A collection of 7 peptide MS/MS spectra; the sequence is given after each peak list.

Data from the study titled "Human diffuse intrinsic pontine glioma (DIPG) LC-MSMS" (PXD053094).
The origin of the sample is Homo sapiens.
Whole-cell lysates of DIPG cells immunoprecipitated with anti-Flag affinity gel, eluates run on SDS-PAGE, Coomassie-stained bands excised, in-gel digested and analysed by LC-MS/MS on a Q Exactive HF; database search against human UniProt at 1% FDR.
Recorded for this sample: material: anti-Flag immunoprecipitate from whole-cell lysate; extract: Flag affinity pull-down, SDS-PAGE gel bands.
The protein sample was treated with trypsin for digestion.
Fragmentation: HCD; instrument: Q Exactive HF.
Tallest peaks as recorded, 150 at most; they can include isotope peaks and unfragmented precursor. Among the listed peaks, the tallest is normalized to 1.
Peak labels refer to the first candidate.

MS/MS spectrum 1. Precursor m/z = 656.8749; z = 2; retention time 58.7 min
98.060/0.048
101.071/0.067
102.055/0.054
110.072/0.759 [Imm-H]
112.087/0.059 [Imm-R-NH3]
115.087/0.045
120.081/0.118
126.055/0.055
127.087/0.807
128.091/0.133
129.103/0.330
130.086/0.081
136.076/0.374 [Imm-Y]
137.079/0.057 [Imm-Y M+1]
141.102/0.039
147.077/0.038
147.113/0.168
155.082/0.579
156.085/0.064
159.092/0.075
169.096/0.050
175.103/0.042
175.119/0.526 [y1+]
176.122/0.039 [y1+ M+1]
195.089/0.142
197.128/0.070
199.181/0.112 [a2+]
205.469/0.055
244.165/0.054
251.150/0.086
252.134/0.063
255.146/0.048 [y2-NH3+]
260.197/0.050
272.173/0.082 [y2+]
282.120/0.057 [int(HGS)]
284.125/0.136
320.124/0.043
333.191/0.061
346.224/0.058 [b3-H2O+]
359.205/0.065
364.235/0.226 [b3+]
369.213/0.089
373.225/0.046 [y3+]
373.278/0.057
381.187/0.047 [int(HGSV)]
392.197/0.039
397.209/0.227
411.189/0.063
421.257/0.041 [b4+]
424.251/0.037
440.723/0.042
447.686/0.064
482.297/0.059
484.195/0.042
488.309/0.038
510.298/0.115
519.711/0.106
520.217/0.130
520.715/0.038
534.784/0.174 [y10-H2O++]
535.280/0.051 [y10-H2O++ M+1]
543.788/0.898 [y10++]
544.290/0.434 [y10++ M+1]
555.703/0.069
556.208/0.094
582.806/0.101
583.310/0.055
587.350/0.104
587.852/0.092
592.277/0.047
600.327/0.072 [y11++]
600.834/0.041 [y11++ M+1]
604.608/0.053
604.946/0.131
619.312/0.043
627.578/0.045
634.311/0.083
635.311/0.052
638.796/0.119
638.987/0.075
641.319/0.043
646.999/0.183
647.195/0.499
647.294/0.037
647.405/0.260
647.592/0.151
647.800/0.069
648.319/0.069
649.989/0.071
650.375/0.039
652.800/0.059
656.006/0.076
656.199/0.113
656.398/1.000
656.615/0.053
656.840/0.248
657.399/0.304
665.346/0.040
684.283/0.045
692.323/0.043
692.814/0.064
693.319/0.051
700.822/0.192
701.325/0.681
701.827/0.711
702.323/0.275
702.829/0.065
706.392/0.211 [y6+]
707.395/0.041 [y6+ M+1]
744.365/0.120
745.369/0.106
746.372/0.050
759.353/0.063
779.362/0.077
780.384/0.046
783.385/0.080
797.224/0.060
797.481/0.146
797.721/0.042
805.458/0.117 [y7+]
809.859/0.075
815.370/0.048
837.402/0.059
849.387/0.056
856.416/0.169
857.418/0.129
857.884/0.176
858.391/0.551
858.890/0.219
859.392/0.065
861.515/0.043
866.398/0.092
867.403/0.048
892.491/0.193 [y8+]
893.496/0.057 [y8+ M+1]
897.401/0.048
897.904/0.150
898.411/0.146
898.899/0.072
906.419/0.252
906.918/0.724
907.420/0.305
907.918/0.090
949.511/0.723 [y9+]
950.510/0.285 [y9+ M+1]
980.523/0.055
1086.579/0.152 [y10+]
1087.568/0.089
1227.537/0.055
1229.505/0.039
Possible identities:
#1 ILHGSVGYLTPR [99%]

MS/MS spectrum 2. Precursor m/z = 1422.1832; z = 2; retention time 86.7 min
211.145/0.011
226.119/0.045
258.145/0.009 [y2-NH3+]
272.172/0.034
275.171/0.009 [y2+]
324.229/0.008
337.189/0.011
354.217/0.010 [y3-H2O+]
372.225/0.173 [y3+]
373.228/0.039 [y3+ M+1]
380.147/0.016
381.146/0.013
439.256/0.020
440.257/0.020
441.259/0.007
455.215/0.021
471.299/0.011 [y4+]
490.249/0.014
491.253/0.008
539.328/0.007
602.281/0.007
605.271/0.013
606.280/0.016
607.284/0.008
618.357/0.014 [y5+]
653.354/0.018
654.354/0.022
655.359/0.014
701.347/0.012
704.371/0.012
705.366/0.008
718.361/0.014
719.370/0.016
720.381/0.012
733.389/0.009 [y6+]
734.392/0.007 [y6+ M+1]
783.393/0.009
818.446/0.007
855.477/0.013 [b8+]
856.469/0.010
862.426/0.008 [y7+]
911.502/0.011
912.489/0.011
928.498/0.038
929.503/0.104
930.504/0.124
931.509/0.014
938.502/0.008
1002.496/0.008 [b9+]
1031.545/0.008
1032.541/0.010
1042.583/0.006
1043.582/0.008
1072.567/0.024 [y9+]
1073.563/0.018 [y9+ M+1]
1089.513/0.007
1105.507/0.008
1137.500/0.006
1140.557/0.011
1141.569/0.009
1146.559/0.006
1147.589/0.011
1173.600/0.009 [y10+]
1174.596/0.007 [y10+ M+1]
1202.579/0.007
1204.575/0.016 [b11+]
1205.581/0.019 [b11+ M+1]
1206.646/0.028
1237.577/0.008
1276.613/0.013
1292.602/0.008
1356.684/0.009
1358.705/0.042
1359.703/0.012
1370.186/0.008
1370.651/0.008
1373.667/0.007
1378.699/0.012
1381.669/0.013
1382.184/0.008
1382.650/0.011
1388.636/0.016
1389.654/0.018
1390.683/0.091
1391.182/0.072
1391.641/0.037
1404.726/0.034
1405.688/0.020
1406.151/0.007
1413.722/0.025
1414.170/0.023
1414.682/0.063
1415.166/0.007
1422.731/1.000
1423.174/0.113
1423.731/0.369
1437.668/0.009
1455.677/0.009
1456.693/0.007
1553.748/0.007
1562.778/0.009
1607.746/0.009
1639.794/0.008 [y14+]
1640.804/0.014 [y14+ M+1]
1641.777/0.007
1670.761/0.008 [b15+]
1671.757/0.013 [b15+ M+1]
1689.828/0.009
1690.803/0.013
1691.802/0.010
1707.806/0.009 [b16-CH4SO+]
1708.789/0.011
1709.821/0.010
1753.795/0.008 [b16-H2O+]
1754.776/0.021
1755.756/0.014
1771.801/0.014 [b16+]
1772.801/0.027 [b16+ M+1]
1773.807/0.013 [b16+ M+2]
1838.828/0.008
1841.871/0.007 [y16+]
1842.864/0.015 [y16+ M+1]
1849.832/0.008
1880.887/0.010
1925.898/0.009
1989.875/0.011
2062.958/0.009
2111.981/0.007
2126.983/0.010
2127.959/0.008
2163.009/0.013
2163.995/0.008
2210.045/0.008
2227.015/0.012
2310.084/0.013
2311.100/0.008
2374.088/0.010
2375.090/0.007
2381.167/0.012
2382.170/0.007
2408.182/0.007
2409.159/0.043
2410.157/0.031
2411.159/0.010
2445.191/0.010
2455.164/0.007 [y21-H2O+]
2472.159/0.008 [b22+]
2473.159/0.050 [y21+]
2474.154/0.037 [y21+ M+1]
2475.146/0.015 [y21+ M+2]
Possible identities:
#1 IGTVSIFHM(+15.99)SDSYSETPLEDFVPQK [90%]

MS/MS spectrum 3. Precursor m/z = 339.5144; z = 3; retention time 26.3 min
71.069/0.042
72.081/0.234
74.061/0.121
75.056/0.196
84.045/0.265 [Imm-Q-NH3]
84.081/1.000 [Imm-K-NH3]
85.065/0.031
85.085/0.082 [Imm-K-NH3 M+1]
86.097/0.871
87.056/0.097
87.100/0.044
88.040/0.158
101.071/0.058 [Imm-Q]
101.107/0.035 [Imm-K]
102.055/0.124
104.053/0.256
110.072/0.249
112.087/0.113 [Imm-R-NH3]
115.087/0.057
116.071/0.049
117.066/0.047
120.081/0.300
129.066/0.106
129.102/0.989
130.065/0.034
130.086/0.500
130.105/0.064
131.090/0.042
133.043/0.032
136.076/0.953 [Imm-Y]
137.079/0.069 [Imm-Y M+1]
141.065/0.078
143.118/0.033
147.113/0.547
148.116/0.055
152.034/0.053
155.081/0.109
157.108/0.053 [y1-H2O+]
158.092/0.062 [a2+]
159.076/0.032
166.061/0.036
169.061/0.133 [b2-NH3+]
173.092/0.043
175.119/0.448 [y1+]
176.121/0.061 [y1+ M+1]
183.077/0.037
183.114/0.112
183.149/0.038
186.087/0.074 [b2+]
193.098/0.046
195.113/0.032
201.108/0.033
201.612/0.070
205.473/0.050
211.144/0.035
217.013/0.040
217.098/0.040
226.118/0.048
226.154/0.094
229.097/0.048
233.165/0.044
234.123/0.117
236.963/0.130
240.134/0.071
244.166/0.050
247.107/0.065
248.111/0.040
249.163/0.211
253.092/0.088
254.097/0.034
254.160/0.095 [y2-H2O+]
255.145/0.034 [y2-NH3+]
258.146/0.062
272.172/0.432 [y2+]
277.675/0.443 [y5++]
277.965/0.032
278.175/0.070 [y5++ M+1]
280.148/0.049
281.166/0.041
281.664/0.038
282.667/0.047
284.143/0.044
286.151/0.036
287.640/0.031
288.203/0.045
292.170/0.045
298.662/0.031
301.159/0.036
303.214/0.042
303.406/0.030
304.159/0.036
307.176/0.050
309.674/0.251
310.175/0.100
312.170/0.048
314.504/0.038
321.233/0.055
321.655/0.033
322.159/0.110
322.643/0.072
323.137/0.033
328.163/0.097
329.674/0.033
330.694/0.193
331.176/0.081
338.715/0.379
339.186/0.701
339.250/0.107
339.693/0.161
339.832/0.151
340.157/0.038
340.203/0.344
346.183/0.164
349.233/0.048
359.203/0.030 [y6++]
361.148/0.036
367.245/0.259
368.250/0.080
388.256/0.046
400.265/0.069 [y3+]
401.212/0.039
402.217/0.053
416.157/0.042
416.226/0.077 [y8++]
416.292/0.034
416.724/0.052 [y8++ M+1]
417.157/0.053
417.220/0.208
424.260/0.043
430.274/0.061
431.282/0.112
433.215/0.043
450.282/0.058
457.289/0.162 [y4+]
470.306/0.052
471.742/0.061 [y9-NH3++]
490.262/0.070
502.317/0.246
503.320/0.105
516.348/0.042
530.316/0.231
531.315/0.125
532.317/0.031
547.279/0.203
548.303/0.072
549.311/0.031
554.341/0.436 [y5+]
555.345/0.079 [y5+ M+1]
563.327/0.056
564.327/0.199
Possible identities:
#1 GQGGYPGKPR [99%]

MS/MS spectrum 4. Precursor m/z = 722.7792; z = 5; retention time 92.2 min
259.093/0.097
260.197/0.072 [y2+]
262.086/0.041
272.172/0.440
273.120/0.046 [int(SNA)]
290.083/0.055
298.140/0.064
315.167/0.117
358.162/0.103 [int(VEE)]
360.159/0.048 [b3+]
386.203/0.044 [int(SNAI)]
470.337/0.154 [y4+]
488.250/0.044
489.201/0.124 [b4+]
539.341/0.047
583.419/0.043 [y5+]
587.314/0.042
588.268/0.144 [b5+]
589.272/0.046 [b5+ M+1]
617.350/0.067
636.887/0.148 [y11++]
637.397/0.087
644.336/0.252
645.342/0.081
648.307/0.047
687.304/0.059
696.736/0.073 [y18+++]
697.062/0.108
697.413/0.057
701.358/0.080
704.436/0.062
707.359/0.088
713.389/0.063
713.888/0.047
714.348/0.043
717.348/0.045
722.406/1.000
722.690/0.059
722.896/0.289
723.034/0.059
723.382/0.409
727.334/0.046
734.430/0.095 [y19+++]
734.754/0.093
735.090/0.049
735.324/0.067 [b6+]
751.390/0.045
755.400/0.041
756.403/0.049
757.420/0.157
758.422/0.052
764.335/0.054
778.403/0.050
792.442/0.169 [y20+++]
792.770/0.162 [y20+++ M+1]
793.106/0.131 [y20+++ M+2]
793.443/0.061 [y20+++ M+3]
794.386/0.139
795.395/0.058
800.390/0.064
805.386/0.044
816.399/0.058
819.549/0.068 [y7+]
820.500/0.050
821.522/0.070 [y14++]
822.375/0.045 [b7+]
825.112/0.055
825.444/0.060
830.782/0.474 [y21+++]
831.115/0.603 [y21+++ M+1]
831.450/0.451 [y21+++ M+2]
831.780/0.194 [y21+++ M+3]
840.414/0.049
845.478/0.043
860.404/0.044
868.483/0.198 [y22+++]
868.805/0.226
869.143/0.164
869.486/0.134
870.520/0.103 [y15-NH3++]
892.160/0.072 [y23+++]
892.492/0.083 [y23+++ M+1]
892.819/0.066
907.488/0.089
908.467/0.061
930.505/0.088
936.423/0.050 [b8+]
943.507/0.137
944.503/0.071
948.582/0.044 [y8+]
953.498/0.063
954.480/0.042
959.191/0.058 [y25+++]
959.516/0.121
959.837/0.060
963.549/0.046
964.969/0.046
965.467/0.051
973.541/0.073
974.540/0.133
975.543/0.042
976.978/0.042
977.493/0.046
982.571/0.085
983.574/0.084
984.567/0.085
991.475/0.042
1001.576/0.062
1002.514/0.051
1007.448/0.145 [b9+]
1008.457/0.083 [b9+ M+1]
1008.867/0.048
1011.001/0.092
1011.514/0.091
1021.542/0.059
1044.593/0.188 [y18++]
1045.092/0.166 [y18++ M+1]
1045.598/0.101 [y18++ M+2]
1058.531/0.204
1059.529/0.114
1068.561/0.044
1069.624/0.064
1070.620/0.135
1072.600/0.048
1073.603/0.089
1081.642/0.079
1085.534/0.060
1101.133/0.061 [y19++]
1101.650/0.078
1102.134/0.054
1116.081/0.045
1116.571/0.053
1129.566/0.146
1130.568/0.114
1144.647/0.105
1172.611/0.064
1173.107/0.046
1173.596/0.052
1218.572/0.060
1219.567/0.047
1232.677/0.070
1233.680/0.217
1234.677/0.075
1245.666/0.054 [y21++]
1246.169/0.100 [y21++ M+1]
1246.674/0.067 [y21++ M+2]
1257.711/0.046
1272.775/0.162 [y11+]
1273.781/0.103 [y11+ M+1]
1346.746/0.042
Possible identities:
#1 MVEEVFSNAIDC(+71.04)LSDEDKKLPQVEHVLPLLK [99%]

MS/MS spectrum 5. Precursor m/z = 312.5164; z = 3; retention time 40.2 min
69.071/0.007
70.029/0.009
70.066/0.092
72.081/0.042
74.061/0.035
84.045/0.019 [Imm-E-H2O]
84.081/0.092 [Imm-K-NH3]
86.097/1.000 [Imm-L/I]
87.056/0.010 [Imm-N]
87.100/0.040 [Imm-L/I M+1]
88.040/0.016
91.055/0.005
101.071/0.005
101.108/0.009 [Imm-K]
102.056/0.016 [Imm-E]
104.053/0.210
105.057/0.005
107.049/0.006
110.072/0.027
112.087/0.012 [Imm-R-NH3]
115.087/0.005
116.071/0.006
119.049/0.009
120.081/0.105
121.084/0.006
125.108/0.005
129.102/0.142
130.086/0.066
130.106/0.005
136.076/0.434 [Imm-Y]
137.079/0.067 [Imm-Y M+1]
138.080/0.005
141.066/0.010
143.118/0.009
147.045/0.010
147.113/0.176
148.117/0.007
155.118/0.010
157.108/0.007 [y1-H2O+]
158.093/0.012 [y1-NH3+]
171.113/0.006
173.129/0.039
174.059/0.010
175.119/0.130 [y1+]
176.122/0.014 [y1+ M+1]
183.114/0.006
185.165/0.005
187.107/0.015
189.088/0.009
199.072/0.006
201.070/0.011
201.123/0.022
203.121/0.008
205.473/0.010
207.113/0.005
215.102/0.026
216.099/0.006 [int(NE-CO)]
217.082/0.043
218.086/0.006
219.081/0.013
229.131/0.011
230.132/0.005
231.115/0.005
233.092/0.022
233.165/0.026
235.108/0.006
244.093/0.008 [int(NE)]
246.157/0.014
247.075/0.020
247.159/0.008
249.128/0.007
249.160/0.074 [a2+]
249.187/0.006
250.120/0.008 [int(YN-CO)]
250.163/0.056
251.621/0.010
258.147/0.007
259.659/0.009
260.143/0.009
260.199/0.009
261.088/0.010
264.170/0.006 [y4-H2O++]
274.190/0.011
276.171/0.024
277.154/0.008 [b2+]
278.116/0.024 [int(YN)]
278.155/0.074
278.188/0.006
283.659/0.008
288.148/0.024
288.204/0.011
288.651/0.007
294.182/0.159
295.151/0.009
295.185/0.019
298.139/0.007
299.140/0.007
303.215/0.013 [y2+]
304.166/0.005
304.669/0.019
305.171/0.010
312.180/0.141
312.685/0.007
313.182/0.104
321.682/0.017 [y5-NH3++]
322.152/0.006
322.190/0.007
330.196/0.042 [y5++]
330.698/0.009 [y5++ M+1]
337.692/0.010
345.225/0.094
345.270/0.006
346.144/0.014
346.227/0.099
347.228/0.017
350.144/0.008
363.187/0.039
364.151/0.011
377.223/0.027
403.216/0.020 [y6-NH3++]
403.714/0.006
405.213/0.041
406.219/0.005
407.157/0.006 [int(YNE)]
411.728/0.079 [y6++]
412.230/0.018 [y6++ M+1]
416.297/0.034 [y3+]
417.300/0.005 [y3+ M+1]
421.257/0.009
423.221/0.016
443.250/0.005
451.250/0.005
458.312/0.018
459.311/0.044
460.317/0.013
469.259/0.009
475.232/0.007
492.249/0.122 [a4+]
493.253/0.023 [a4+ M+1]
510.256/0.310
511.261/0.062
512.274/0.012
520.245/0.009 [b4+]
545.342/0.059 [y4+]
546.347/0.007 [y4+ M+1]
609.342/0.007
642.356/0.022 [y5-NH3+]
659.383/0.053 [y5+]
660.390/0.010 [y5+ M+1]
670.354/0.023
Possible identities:
#1 LYNELKR [99%]

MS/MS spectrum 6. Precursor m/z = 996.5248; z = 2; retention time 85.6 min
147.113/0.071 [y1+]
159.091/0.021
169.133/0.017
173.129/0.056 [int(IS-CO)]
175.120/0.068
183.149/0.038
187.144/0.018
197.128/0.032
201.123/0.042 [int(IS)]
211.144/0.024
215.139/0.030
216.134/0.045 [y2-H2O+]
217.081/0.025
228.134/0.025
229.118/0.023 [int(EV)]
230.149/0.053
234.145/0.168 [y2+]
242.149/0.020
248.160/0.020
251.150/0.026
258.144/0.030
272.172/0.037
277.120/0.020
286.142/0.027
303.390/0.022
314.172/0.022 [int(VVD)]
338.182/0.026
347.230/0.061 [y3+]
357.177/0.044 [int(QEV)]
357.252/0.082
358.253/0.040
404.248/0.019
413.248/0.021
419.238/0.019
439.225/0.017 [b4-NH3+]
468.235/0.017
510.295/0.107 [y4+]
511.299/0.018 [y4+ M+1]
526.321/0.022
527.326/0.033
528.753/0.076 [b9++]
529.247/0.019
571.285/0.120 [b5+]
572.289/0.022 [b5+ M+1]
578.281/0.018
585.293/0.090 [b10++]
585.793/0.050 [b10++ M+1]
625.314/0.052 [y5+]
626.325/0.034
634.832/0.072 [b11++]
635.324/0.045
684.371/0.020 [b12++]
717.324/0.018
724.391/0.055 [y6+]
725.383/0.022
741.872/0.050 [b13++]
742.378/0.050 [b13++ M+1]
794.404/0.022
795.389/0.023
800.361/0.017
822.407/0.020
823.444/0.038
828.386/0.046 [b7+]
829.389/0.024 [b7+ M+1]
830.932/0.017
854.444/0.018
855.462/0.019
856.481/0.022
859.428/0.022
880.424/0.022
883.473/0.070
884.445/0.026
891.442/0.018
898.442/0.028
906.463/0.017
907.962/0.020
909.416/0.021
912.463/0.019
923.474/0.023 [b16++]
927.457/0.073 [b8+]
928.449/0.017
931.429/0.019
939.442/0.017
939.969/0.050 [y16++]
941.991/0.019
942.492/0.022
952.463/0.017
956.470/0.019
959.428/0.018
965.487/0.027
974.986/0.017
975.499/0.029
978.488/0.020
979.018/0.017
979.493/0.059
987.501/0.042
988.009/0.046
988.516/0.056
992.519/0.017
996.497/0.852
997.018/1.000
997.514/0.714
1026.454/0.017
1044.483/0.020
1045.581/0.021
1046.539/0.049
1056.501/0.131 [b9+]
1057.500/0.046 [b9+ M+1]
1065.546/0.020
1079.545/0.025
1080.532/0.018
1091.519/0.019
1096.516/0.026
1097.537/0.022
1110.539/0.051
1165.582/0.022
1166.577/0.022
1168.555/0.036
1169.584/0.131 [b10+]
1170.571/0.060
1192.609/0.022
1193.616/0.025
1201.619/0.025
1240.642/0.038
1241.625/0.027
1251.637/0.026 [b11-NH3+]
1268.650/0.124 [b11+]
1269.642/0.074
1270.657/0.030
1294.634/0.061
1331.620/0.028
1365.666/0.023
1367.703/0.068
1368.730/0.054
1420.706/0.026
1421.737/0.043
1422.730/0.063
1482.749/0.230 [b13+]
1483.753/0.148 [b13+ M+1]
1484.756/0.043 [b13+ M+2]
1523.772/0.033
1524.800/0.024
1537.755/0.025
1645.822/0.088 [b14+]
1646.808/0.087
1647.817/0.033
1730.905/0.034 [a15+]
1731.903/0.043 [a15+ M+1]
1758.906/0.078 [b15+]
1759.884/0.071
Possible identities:
#1 LRGEDQEVELVVDYISK [99%]

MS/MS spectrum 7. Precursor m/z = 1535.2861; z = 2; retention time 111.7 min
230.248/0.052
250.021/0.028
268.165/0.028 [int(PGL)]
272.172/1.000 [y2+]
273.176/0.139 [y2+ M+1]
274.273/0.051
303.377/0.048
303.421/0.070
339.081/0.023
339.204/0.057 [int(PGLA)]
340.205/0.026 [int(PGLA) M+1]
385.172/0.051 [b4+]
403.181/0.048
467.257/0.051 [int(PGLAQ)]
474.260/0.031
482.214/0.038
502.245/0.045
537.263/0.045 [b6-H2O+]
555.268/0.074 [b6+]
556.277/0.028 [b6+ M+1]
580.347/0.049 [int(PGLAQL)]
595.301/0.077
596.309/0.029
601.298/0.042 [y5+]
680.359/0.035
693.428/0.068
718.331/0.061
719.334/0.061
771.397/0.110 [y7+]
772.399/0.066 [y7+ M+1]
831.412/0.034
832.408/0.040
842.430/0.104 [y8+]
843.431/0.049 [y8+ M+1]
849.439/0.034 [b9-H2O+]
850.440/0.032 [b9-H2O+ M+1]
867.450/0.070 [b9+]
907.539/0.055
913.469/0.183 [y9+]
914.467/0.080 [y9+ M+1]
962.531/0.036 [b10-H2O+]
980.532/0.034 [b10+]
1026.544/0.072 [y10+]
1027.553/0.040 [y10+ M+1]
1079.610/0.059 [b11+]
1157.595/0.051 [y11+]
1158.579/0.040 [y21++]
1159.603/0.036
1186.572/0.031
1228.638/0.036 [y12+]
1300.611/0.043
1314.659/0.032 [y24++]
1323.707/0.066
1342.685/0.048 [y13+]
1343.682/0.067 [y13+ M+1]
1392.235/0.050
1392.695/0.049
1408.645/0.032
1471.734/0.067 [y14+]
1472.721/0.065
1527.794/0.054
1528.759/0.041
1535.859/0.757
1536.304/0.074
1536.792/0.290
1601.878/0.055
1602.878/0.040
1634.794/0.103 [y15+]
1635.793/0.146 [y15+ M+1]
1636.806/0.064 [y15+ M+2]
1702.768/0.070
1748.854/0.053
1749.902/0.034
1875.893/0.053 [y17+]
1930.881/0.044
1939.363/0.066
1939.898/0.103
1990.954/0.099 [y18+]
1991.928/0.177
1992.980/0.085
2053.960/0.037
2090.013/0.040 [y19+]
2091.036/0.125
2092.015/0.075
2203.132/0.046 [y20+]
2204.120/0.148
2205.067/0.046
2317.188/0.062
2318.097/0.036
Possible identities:
#1 ASEPGLAQLLVDQIYENAMIAAGLVDDPR [99%]